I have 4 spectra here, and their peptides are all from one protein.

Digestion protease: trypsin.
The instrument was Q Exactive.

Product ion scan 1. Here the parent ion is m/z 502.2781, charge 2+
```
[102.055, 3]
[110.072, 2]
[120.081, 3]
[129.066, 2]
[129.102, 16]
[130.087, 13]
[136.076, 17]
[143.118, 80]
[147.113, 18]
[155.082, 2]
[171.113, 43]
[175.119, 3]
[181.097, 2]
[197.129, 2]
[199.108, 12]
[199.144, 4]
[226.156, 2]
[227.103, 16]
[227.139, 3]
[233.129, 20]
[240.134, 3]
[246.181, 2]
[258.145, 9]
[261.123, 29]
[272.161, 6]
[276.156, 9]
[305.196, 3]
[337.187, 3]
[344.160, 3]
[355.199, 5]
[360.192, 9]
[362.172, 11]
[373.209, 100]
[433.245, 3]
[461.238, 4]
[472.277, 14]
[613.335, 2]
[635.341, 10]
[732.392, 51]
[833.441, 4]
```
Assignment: GITPYVPEK (near certain, 99%)
Fragment matches: 102.055 is imm E; 129.102 is y1-H2O; 130.087 is y1-NH3; 136.076 is imm Y; 143.118 is a2; 147.113 is y1; 171.113 is b2; 181.097 is TP-H2O internal; 197.129 is VP internal; 199.108 is TP internal; 227.103 is PE internal; 233.129 is PY-CO internal; 258.145 is y2-H2O; 261.123 is PY internal; 272.161 is b3; 276.156 is y2; 344.160 is TPY-H2O internal; 355.199 is y3-H2O; 360.192 is PYV internal; 362.172 is TPY internal; 373.209 is y3; 461.238 is TPYV internal; 472.277 is y4; 613.335 is b6-H2O; 635.341 is y5; 732.392 is y6; 833.441 is y7

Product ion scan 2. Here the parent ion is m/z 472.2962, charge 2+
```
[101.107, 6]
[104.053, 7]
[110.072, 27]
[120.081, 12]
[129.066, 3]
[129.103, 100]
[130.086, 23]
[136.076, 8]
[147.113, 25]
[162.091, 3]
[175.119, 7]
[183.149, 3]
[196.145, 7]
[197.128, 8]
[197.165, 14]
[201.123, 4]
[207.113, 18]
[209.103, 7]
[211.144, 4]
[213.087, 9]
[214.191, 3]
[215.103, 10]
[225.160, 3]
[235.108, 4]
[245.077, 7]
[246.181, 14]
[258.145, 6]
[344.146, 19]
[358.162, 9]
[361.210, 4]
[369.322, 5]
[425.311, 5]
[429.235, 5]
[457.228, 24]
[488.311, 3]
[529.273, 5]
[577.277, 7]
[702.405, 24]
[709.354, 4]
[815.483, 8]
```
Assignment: KIVDEIVK (near certain, 99%)
Fragment matches: 101.107 is a1; 129.103 is y1-H2O; 130.086 is y1-NH3; 147.113 is y1; 214.191 is a2; 225.160 is b2-NH3; 246.181 is y2; 344.146 is VDE internal; 358.162 is DEI internal; 457.228 is IVDE internal; 488.311 is y4; 702.405 is y6; 815.483 is y7

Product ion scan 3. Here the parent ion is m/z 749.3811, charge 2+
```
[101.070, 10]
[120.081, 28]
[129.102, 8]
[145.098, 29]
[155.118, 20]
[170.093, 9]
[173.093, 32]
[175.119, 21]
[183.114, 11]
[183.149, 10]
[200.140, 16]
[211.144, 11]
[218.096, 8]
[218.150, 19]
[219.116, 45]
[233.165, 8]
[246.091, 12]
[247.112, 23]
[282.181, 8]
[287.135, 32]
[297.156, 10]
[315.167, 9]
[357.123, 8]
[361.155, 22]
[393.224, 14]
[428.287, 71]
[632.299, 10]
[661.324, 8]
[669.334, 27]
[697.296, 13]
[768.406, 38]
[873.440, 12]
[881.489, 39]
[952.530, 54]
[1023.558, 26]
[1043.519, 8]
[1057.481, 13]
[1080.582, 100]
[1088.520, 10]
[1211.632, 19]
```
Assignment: TANMGAALVFEAFR (near certain, 99%)
Fragment matches: 120.081 is imm F; 145.098 is a2; 173.093 is b2; 175.119 is y1; 218.096 is NM-CO internal; 246.091 is NM internal; 287.135 is b3; 393.224 is y3; 669.334 is y5; 768.406 is y6; 881.489 is y7; 952.530 is y8; 1023.558 is y9; 1080.582 is y10; 1088.520 is b11-NH3; 1211.632 is y11

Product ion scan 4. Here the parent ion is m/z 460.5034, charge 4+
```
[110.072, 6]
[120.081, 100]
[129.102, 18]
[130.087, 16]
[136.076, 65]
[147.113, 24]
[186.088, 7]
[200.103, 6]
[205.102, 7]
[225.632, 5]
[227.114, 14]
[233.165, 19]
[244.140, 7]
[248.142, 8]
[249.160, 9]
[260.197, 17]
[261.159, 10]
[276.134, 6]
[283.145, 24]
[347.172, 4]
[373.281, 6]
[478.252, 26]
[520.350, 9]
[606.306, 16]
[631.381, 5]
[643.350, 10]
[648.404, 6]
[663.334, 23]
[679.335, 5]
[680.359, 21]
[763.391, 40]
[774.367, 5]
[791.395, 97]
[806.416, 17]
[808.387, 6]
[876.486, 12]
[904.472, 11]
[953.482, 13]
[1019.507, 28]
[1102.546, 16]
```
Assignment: SRPHQGQIDTAQFILK (near certain, 99%)
Fragment matches: 110.072 is imm H; 120.081 is imm F; 129.102 is y1-H2O; 130.087 is y1-NH3; 147.113 is y1; 186.088 is QG internal; 200.103 is AQ internal; 227.114 is b2-NH3; 233.165 is FI-CO internal; 244.140 is b2; 260.197 is y2; 261.159 is FI internal; 276.134 is QF internal; 347.172 is AQF internal; 373.281 is y3; 478.252 is b4; 520.350 is y4; 606.306 is b5; 631.381 is y5-NH3; 648.404 is y5; 663.334 is b6; 763.391 is a7; 774.367 is b7-NH3; 791.395 is b7; 876.486 is y15 2+; 904.472 is b8; 1019.507 is b9; 1102.546 is b10-H2O

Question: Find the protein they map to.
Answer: Histidine ammonia-lyase (hutH, S6A4L1, Treponema pedis).

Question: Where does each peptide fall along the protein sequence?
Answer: KIVDEIVK (43-50), GITPYVPEK (132-140), TANMGAALVFEAFR (220-233), SRPHQGQIDTAQFILK (246-261).

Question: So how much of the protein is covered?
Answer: They account for 47 of the protein's 507 residues (9%).